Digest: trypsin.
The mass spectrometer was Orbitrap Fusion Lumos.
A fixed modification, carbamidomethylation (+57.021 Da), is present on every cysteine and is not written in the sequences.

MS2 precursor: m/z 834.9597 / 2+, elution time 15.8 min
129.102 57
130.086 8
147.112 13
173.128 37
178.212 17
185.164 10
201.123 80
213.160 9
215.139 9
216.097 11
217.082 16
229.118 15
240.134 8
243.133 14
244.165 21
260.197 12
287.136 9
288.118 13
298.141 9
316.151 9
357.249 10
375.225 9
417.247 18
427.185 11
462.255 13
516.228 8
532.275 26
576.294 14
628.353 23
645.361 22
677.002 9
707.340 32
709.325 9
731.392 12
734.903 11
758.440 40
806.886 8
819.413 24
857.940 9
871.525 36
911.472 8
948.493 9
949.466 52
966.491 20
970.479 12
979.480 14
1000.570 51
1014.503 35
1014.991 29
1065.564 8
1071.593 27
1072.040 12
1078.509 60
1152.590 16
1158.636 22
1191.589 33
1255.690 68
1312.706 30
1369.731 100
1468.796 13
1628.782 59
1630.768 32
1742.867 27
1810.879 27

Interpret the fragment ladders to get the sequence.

The precursor appears at m/z 834.9597 with charge 2+; its neutral mass is 1667.905 Da.

From a start of water plus a proton (19.018), the y ions read from the C-terminal end:
y? 417.247: +398.229 = an unread stretch
y? 532.275: +115.028 = D
y? 645.361: +113.086 = L/I
y? 758.440: +113.079 = L/I
y? 871.525: +113.085 = L/I
y? 1000.570: +129.045 = E
y? 1071.593: +71.023 = A
y? 1158.636: +87.043 = S
y? 1255.690: +97.054 = P
y? 1312.706: +57.016 = G
y? 1369.731: +57.025 = G
y? 1468.796: +99.065 = V
Last y -> MH+ (whole peptide): 200.12 = a gap that could be L/I + S, or T + V

b series read N-terminus first; origin at a proton (1.007):
b2 201.123: +200.116 = a gap that could be L/I + S, or T + V
b? 911.472: +710.349 = an unread stretch

These steps get as far as [200.116]VGGPSAELLLD[398.229], leaving the gaps open. L is written for L/I.

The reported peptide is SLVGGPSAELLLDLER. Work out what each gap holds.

Gap 200.116 -> SL (200.116)
Gap 398.229 -> LER (398.228)
Whole peptide: calculated 1667.909 Da, measured 1667.905.

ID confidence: very high
Fragment ions:
m/z 1369.731: y13
m/z 201.123: b2
m/z 1255.690: y11
m/z 1000.570: y8
m/z 758.440: y6
m/z 173.128: a2
m/z 871.525: y7
m/z 1312.706: y12
m/z 1071.593: y9
m/z 532.275: y4
m/z 628.353: y11++
m/z 645.361: y5
m/z 1158.636: y10
m/z 417.247: y3
m/z 229.118: LD internal
m/z 243.133: EL internal
m/z 288.118: SAE internal
m/z 1468.796: y14
m/z 734.903: y14++
m/z 185.164: LV-CO internal
m/z 215.139: EL-CO internal
m/z 213.160: LV internal
m/z 287.136: y2-NH3
m/z 911.472: b10